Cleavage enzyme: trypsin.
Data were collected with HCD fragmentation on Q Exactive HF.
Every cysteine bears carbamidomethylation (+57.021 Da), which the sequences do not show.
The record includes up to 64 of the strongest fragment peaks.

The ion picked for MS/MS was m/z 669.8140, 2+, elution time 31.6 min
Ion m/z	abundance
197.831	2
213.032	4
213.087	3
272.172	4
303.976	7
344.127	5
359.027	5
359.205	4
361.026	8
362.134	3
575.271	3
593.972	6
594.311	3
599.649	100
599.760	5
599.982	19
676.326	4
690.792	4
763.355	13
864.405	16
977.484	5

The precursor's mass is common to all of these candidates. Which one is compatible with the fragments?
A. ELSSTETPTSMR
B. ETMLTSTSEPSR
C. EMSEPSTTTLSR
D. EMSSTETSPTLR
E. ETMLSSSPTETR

B, namely ETMLTSTSEPSR. Matched b and y ions stand at 0 for A, 7 for B, 0 for C, 0 for D and 3 for E.

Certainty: 99%
Peaks accounted for:
b2-H2O+: 213.09
b3-H2O+: 344.13
y3+: 359.21
b3+: 362.13
y5+: 575.27
y6+: 676.33
y7+: 763.36
y8+: 864.41
y9+: 977.48